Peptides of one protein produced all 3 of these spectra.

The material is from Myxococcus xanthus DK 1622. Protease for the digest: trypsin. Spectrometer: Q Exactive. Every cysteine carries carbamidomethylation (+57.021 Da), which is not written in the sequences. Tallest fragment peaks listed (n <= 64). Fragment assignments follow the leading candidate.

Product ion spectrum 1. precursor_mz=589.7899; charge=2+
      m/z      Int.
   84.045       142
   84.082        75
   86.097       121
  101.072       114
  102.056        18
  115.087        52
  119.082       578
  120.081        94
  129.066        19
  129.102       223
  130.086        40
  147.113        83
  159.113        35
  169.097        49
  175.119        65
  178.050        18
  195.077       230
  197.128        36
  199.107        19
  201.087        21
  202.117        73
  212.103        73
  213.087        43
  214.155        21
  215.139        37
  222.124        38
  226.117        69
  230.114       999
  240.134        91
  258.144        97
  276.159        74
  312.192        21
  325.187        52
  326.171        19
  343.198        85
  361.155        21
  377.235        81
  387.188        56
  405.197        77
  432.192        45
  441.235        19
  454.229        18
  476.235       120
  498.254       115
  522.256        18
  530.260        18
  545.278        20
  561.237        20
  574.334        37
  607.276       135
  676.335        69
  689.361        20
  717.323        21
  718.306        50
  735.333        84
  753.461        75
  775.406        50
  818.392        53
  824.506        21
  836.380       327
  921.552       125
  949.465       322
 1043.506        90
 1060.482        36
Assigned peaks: y1 +K (147.113) | y2 +E (276.159) | y3 +E (405.197) | y4 +A (476.235) | y5 +M (607.276) | y6 +Q (735.333) | y7 +T (836.380) | y8 +I (949.465) | b2 +TQ (230.114) | b3 +I (343.198) | y1-H2O (129.102) | y1-NH3 (130.086) | y2-H2O (258.144) | y3-H2O (387.188) | y6-H2O (717.323) | y6-NH3 (718.306) | y9-H2O++ (530.260) | b2-H2O (212.103) | b2-NH3 (213.087) | b3-H2O (325.187) | b3-NH3 (326.171) | a2 (202.117) | internal-IT-H2O (197.128) | internal-AE (201.087) | internal-IT (215.139) | internal-TQM (361.155) | internal-TQMA (432.192) | imm(E-H2O) (84.045) | imm(K-NH3) (84.082) | imm(L/I) (86.097) | imm(Q) (101.072) | imm(E) (102.056)
Leading candidate: TQITQMAEEK
Assignment confidence: confident

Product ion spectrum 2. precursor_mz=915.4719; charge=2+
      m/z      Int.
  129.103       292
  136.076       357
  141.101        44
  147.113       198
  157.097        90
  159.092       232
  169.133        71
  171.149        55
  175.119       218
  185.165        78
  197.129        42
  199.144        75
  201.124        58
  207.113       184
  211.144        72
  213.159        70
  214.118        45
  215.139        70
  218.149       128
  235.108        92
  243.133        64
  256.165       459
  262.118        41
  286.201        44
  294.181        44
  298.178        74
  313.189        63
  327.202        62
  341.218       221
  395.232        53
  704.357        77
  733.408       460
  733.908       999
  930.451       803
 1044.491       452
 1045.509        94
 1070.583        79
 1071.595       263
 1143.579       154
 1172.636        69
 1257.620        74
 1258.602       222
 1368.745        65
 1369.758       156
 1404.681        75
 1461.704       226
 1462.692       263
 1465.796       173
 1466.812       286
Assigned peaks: y1 +K (147.113) | y2 +A (218.149) | y8 (704.357) | y10 +PE (930.451) | y11 +N (1044.491) | y12 +V (1143.579) | y13 +N (1257.620) | y14 +F (1404.681) | y15 +G (1461.704) | b2 +GV (157.097) | b3 +V (256.165) | y2-NH3 (201.124) | a2 (129.103) | internal-AAA (214.118)
Leading candidate: GVVLGFNVNPESGAEAAAK
Assignment confidence: confident

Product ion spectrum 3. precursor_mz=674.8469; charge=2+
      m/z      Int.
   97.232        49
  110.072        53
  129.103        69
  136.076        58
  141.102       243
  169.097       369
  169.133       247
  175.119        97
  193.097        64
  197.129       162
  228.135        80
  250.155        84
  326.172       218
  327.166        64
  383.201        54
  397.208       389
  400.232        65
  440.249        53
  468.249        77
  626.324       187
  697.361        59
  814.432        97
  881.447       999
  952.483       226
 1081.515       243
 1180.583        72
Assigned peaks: y1 +R (175.119) | y3 +PQ (400.232) | y5 +PE (626.324) | y6 +A (697.361) | y8 +PS (881.447) | y9 +A (952.483) | y11 +VE (1180.583) | b2 +AP (169.097) | b4 +VE (397.208) | b5 +A (468.249) | y3-NH3 (383.201) | b3-H2O (250.155) | a2 (141.102) | a5 (440.249) | internal-PV-CO (169.133) | internal-PV (197.129) | internal-PVE (326.172) | internal-APSA (327.166)
Leading candidate: APVEAPSAPEPQR
Assignment confidence: confident

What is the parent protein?
Translation initiation factor IF-2 (infB, Q1DAM6).

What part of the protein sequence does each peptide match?
APVEAPSAPEPQR (129-141), TQITQMAEEK (480-489), GVVLGFNVNPESGAEAAAK (923-941).

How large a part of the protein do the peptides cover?
A total of 42 of 1072 residues (4%).